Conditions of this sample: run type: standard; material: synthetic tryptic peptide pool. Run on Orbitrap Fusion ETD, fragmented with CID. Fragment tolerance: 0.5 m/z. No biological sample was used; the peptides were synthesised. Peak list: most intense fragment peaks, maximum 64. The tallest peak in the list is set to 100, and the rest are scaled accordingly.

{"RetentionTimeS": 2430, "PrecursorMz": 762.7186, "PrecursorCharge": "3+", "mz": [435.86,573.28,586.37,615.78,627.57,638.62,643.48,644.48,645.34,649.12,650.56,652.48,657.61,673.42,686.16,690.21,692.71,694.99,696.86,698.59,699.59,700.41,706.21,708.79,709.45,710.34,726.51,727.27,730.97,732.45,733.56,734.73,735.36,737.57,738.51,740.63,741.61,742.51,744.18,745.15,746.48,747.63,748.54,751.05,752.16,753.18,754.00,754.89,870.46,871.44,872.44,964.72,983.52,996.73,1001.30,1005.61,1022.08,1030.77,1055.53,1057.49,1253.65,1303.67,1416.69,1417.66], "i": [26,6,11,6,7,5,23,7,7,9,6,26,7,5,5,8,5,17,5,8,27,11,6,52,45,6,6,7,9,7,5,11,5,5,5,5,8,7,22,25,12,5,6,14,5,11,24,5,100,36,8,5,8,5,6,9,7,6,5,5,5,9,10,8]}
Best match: LYEYAREGYSALPQLDIER 90%
Modified residues: none; Calculated monoisotopic mass: 2285.1328 Da; Precursor error: +0.5 ppm; Explained intensity: 40%; Cleavages seen: 4 of 18; Peptide ends: one end was not made by the enzyme; Order taken from the database: L1-Y2, E3-A11, P13-Q14, L15-R19
Ions assigned:
y7++	435.86
b11-H2O++	643.48
y5	645.34
b11++	652.48
b12++	708.79
y7	870.46
y7 M+1	871.44
y8	983.52
y17++	1005.61
b11	1303.67
b12	1416.69
b12 M+1	1417.66